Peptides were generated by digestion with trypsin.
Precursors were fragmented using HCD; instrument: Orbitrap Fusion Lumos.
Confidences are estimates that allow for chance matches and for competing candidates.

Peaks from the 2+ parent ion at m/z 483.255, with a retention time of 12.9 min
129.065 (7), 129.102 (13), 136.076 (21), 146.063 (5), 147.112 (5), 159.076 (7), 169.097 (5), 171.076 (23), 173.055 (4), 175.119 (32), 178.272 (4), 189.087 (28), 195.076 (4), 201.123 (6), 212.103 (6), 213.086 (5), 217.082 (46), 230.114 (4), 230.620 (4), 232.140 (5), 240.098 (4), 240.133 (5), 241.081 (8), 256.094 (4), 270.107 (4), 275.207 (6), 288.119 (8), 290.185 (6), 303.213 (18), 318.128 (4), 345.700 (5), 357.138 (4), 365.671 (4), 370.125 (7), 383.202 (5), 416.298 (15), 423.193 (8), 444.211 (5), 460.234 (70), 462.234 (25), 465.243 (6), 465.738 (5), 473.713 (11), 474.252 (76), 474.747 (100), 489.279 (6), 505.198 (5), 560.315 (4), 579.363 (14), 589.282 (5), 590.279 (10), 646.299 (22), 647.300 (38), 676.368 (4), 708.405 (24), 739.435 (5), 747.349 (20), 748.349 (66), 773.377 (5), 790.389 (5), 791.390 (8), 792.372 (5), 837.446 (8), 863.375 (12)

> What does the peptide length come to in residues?
Peptide length = 7 residues.

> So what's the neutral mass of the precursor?
964.495 Da = 2 × (m/z − 1.00728).

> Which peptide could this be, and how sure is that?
{"QEEYIKR": "99%"}

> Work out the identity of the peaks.
imm. Y (136.08) | y1 (175.12) | a2 (230.11) | b2-H2O (240.10) | b2-NH3 (241.08) | y4(2+) (290.19) | y2 (303.21) | y5-H2O(2+) (345.70) | b3-NH3 (370.13) | y3 (416.30) | precursor-H2O(2+) (474.25) | precursor-NH3(2+) (474.75) | y4 (579.36) | y5 (708.41) | b6-H2O (773.38) | b6 (791.39) | y6 (837.45)

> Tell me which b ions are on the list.
b6.